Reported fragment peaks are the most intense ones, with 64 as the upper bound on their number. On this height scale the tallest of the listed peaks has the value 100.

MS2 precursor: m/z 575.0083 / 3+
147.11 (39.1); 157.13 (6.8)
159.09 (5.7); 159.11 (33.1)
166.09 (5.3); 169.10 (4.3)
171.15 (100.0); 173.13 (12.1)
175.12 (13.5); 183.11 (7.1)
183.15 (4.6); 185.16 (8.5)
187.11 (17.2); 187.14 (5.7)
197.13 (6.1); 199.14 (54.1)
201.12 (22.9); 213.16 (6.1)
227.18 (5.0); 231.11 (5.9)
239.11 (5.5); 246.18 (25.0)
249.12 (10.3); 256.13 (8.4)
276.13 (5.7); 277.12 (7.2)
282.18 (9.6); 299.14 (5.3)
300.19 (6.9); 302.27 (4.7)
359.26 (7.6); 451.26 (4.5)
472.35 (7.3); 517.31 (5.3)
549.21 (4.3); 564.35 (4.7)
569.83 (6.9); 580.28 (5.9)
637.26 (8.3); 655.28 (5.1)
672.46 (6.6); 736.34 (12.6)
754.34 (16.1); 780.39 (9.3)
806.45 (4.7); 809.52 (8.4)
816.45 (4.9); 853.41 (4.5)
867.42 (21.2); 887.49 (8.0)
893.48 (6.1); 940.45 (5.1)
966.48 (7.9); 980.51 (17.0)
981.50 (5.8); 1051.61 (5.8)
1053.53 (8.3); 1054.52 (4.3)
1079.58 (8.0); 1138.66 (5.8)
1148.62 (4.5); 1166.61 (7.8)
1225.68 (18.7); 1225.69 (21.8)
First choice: VVLSVSSGGQHTVLLVK
P(correct): 99%
Modified residues: none
Chemical formula: C77H135N21O23
Precursor mass error: -0.5 ppm
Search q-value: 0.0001
Source protein: Regulator of chromosome condensation (RCC1, P18754)
Protein positions: 400-416
Precursor neutral mass: 1722.003 Da
Residues the ladder does not order: L3-V5, G8-Q10, T12-V13
Fragment ions: 171.15 is a2+; 199.14 is b2+; 147.11 is y1+; 246.18 is y2+; 1225.69 is y12+; 282.18 is int VLS-H2O; 809.52 is y7+; 359.26 is y3+; 472.35 is y4+; 569.83 is y11++; 300.19 is int VLS; 672.46 is y6+; 1051.61 is y10+; 1138.66 is y11+; 517.31 is y10-H2O++; 451.26 is int HTVL

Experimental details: The sample is from Homo sapiens. enzyme=trypsin. The experiment used Q Exactive HF as its mass spectrometer. Peaks come from MaxQuant's processed lists, in which most multiply charged fragments are given as 1+.